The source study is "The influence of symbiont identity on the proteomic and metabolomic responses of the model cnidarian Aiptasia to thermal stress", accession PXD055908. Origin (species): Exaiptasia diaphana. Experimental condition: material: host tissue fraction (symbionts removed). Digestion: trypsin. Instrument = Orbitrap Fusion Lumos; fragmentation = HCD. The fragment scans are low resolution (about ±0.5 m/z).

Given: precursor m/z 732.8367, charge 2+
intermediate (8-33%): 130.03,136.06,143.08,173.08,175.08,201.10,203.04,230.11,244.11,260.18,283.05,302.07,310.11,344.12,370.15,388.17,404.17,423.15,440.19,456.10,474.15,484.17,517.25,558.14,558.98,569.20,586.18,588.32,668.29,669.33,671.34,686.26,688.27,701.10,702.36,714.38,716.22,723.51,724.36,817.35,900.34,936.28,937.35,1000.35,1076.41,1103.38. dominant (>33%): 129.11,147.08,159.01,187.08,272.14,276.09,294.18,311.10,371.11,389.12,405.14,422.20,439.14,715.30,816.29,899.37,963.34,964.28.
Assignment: DADSIM[Oxidation]NNAEQLK
ID confidence: 99%
Lower-ranked matches: none found
PTMs: oxidation on M6 | Calculated monoisotopic mass: 1463.6562 Da | Error: +1.8 ppm | Share of listed intensity explained: 40% | Cleavages seen: 11 of 12 | Source protein: Inorganic pyrophosphatase (A0A913WX55) | Protein positions: 303-315 | Order taken from the database: D1-A2
Interpreted peaks: [(963.34, "y8"), (129.11, "y1-H2O"), (816.29, "y7"), (371.11, "b4-H2O"), (964.28, "y8 isotope"), (147.08, "y1"), (187.08, "b2"), (159.01, "a2"), (389.12, "b4"), (260.18, "y2"), (302.07, "b3"), (702.36, "y6"), (817.35, "y7 isotope"), (588.32, "y5"), (388.17, "y3"), (474.15, "a5"), (517.25, "y4"), (1076.41, "y9"), (370.15, "y3-H2O"), (484.17, "b5-H2O")]